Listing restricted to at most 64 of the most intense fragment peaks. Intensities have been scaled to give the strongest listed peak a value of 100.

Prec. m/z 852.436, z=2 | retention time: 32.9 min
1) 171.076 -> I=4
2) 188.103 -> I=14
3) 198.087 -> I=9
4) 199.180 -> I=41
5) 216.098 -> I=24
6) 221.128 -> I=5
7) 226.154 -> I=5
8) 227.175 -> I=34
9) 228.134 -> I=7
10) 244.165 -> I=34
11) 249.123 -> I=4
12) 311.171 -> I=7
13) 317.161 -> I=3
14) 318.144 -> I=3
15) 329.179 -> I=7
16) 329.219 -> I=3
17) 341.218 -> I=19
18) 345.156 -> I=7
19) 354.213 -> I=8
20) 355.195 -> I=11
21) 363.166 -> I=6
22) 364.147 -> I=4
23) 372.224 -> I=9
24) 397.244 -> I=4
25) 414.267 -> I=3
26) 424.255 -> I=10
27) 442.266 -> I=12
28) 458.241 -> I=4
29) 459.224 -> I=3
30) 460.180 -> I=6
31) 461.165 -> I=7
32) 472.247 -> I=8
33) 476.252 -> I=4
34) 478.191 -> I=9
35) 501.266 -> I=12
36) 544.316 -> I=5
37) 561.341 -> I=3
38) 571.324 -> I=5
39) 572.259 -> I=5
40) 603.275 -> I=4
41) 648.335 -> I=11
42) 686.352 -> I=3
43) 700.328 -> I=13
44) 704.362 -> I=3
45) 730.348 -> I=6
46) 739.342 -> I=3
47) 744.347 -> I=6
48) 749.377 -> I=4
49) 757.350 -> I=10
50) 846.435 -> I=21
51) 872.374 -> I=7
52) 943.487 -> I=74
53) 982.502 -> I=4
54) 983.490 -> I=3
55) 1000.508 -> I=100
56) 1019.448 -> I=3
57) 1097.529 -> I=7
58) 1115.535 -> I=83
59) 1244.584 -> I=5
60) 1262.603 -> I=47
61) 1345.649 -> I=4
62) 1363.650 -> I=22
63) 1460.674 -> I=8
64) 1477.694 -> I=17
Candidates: no reliable match
Precursor neutral mass: 1702.857 Da

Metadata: The sample is from Nicotiana benthamiana. The sample: material: leaf; treatment: biotin labelling; time: 2 h; extract: streptavidin enrichment of biotinylated proteins. The protein sample was treated with trypsin for digestion. Recorded with HCD fragmentation (instrument: Q Exactive).